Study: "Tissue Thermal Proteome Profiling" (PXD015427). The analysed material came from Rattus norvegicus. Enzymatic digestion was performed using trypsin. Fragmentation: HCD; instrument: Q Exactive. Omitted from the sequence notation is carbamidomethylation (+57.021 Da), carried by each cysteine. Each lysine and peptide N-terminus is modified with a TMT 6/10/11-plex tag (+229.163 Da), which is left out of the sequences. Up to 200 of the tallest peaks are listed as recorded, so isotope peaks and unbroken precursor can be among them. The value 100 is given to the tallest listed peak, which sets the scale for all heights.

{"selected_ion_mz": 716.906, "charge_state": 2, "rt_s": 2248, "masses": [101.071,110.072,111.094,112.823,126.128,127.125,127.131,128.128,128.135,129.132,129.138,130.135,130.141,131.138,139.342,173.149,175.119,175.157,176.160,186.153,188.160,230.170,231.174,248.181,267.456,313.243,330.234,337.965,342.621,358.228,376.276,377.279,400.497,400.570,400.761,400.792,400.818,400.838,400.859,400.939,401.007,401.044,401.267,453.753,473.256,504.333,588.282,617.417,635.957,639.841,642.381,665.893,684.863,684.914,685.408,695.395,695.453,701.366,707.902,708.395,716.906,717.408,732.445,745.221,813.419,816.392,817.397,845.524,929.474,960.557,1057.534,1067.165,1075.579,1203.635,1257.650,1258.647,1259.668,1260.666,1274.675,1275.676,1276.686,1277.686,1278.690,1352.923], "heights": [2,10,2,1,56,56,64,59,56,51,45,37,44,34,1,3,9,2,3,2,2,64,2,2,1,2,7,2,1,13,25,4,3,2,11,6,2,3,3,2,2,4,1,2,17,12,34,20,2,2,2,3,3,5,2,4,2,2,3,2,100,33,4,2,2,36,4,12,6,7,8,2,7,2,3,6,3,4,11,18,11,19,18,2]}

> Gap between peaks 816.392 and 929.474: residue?
The spacing of 113.082 matches leucine or isoleucine (L/I), whose residue mass is 113.084.

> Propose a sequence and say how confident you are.
QDDLDLQK
Certainty: very strong, 99%
Next best: none

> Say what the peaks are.
- 101.071: Imm-Q
- 126.128: reporter
- 127.125: reporter
- 127.131: reporter
- 128.128: reporter
- 128.135: reporter
- 129.132: reporter
- 129.138: reporter
- 130.135: reporter
- 130.141: reporter
- 131.138: reporter
- 230.170: whole tag
- 231.174: whole tag isotope
- 330.234: a1
- 358.228: b1
- 376.276: y1
- 377.279: y1 isotope
- 473.256: b2
- 504.333: y2
- 588.282: b3
- 617.417: y3
- 701.366: b4
- 707.902: parent-H2O^2+
- 716.906: parent^2+
- 717.408: parent^2+ isotope
- 732.445: y4
- 816.392: b5
- 817.397: b5 isotope
- 845.524: y5
- 929.474: b6
- 960.557: y6
- 1057.534: b7
- 1075.579: y7

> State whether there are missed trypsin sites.
None.

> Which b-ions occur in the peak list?
b1, b2, b3, b4, b5, b6 and b7.

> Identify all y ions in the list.
y1, y2, y3, y4, y5, y6 and y7.